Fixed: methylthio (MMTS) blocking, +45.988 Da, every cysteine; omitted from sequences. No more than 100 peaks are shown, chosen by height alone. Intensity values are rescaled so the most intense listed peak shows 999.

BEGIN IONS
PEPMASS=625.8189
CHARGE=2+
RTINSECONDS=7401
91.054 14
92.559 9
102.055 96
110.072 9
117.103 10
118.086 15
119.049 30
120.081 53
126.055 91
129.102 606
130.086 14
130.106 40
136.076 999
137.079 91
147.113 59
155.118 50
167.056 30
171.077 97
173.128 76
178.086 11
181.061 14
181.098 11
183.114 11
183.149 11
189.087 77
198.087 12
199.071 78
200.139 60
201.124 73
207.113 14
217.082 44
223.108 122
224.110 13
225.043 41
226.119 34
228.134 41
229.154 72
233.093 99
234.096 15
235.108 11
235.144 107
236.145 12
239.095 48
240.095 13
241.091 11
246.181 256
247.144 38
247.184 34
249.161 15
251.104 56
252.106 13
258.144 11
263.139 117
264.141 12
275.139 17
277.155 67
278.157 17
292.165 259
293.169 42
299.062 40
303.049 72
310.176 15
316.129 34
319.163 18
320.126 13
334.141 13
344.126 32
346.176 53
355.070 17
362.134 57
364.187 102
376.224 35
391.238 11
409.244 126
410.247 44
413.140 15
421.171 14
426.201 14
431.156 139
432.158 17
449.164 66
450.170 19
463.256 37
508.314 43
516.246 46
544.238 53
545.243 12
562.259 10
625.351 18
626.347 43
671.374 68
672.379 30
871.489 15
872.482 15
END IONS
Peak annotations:
  136.076 imm Y
  246.181 y2
  409.244 y3
  364.187 int(YSI)
  102.055 a1
  137.079 imm Y iso1
  199.071 b2-H2O
  189.087 a2
  229.154 y2-NH3
  671.374 y5
  449.164 b4-H2O
  362.134 b3-H2O
  346.176 int(YSI-H2O)
  217.082 b2
  410.247 y3 iso1
  508.314 y4
  463.256 int(SIYV)
  376.224 int(IYV)
  247.184 y2 iso1
  672.379 y5 iso1
  450.170 b4-H2O iso1
  871.489 y7
  118.086 y1
  426.201 int(YVY)
First choice: ESYSIYVYKV
ID confidence: 99%
Chemical formula: C60H87N11O18
Monoisotopic mass: 1249.6231 Da
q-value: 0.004
Precursor neutral mass: 1249.623 Da

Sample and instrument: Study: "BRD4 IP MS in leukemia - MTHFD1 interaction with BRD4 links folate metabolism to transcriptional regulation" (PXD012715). Organism(s): Homo sapiens. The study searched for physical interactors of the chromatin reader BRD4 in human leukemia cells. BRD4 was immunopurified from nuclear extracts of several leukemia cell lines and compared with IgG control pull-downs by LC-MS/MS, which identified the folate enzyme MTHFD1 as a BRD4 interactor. Sample details: material: nuclear extract of leukemia cells; treatment: anti-BRD4 pull-down; extract: BRD4 immunopurification, on-bead digest. The digestion used trypsin. The instrument was Q Exactive, and the fragmentation method was HCD.